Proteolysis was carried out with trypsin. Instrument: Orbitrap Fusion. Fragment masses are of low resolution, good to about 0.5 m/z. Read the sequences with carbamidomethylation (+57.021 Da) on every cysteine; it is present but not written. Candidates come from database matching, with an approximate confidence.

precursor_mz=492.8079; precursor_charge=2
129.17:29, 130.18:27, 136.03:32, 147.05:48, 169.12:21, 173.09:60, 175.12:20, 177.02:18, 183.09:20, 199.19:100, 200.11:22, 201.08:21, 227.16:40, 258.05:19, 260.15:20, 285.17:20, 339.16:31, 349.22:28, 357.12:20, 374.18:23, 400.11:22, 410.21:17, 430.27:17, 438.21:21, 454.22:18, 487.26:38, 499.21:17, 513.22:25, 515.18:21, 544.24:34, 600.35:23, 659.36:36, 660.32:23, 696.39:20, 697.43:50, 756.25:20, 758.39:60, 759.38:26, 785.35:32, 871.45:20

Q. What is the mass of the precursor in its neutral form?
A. That works out to 983.601 Da: (m/z − 1.00728) × 2.

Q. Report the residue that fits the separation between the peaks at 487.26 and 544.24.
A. A difference of 56.98 is observed; it matches glycine (G), residue mass 57.02.

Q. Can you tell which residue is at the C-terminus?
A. Lysine, symbol K.

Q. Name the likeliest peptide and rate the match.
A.
1. ILVDGINIK - confident

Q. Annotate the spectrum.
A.
147.05	y1
260.15	y2
374.18	y3
487.26	y4
544.24	y5
659.36	y6
758.39	y7
871.45	y8
227.16	b2
357.12	y3-NH3
199.19	a2
759.38	y7 M+1

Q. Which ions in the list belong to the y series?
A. y1, y2, y3, y4, y5, y6, y7 and y8.

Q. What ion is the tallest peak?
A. What appears at m/z 199.19 is a2, namely the first 2 residues (IL), charge 1+, minus CO.